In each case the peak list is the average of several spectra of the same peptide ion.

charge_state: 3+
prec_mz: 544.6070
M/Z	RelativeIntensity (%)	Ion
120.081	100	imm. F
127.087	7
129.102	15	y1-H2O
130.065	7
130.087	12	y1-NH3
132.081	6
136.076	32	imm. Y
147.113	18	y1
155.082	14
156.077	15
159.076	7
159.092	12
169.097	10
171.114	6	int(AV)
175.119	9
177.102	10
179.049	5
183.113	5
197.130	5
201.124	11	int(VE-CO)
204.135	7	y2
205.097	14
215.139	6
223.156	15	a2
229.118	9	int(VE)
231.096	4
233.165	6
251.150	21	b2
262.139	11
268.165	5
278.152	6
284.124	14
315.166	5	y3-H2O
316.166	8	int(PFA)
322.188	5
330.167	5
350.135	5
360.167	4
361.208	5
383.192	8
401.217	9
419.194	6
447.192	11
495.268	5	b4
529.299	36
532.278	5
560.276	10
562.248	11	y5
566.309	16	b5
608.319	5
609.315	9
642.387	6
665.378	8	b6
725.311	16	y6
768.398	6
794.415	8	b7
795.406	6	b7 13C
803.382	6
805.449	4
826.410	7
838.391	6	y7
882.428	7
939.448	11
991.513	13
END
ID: HIPFAVELYDNEGK
P(correct): 99%
Mods: none
Chemical formula: C75H110N18O23
Intensity explained: 48%
Backbone bonds with an ion: 9 of 13
Residues whose order the peaks leave open: H1-I2, P3-F4, D10-E12

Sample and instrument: Material from Escherichia coli was analysed. Fragmentation type: HCD.